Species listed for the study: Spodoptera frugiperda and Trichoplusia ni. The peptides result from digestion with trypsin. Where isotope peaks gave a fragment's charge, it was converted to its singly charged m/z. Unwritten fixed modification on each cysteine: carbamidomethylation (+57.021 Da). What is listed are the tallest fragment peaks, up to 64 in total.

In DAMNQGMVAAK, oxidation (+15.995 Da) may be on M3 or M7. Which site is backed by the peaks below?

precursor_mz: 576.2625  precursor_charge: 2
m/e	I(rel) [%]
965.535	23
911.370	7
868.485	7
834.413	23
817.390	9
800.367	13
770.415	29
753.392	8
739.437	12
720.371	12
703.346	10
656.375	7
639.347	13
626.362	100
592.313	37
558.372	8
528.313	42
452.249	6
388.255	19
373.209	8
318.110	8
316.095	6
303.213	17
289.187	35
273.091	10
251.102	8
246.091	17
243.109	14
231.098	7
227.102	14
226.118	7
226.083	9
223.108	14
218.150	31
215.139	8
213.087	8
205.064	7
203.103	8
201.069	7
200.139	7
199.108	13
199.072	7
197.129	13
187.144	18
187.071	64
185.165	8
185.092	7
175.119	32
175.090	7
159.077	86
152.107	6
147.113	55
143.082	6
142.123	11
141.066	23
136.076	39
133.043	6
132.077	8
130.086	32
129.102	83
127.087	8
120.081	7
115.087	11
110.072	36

It is on M7, making the peptide DAMNQGM[+15.9949]VAAK. For y_6 at 592.313, y_7 at 720.371 and y_8 at 834.413, M7 gives a match and placement on M3 gives none.

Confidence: confident
What each peak is:
a_2: 159.077
y_1-H2O: 129.102
b_2: 187.071
y_1: 147.113
y_6-CH4SO: 528.313
y_6: 592.313
y_3: 289.187
y_1-NH3: 130.086
y_2: 218.150
y_8-CH4SO: 770.415
y_8: 834.413
y_4: 388.255
y_7: 720.371
y_7-NH3: 703.346
y_8-NH3: 817.390
b_3: 318.110
y_7-CH4SO: 656.375
y_2-H2O: 200.139